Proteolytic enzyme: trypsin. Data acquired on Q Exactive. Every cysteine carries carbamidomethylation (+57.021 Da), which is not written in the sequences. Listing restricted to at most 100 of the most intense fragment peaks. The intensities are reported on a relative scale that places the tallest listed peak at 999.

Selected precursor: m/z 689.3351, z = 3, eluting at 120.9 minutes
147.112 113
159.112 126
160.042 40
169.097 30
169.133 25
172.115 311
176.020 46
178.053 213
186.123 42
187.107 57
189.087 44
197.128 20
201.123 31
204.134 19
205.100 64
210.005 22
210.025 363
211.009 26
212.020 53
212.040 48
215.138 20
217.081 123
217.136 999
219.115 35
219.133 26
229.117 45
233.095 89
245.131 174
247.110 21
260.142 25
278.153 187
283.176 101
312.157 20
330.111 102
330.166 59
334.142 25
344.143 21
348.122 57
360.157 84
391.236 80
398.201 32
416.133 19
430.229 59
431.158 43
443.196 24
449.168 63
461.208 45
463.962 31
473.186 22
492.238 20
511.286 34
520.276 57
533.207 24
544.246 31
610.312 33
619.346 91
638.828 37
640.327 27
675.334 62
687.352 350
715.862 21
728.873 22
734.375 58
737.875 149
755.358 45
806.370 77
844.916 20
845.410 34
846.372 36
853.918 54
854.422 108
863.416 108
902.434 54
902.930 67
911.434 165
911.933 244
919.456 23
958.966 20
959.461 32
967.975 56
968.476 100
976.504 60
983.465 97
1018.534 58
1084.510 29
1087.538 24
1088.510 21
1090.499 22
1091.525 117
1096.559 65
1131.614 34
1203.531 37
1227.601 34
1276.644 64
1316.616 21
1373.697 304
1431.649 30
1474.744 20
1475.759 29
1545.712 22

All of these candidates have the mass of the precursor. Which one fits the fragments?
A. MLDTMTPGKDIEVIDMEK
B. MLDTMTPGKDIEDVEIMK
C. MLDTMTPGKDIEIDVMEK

B

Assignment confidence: 99%
Matched peaks:
- 147.11: y1
- 186.12: internal-GK
- 189.09: internal-DT-CO
- 201.12: internal-LD-CO
- 205.10: internal-TM-CO
- 217.08: internal-DT
- 217.14: a2
- 229.12: internal-LD
- 233.10: internal-TM
- 245.13: b2
- 260.14: y2-H2O
- 278.15: y2
- 283.18: internal-PGK
- 312.16: internal-LDT-H2O
- 330.11: internal-DTM-H2O
- 330.17: internal-LDT
- 334.14: internal-TMT
- 344.14: internal-EDV
- 348.12: internal-DTM
- 360.16: b3
- 391.24: y3
- 398.20: internal-PGKD
- 443.20: b4-H2O
- 449.17: internal-DTMT
- 461.21: b4
- 473.19: internal-DIED
- 511.29: internal-PGKDI
- 520.28: y4
- 610.31: y10++
- 619.35: y5
- 638.83: y11++
- 640.33: internal-PGKDIE
- 687.35: y12++
- 728.87: y13-H2O++
- 734.38: y6
- 737.88: y13++
- 844.92: y15-H2O++
- 845.41: y7-H2O
- 853.92: y15++
- 854.42: y15++ isotope
- 863.42: y7
- 902.43: y16-H2O++
- 902.93: y16-NH3++
- 911.43: y16++
- 911.93: y16++ isotope
- 958.97: y17-H2O++
- 959.46: y17-H2O++ isotope
- 967.98: y17++
- 968.48: y17++ isotope
- 976.50: y8
- 1090.50: b10
- 1091.53: y9
- 1276.64: y11
- 1373.70: y12
- 1474.74: y13
- 1475.76: y13 isotope